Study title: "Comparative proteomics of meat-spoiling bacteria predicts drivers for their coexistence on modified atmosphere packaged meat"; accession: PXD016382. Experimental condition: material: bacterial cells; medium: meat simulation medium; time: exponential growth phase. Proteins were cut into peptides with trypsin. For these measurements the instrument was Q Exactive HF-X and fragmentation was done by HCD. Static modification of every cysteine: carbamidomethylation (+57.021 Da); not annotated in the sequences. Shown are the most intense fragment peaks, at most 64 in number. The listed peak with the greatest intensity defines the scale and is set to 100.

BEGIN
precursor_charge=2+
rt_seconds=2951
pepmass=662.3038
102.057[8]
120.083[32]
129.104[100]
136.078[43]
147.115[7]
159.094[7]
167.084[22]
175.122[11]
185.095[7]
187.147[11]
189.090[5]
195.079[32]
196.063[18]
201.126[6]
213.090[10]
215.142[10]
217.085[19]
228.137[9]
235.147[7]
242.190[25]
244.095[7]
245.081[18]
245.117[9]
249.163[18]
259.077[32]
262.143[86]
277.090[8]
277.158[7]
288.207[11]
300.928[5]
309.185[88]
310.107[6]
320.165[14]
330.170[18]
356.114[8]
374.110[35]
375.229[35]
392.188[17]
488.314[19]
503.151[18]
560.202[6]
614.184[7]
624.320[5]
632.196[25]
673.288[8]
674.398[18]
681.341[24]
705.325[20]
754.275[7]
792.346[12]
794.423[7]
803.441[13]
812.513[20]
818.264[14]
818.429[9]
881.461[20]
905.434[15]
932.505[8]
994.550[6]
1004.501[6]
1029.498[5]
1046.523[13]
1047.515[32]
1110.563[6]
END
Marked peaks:
y2	262.143
y3	375.229
y4	488.314
y5	674.398
y6	803.441
y8	1047.515
b2	277.090
y2-NH3	245.117
y8-H2O	1029.498
b2-CH4SO	213.090
b2-H2O	259.077
b3-H2O	374.110
b4-H2O	503.151
b5-H2O	632.196
a1	102.057
Imm-W	159.094
Possible sequences: {"EM[Oxidation]DEEWLLKD": "99%"}
PTMs: oxidation on M2; Chemical formula: C57H86N12O22S; Monoisotopic mass: 1322.5700 Da; Mass error: +17.4 ppm; Intensity explained: 31%; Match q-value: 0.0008; Protein match: Pyruvate dehydrogenase E1 component subunit alpha (pdhA, A0A1D2LH44); Position in protein: 288-297; Neutral mass: 1322.593 Da; Peptide ends: one end was not made by the enzyme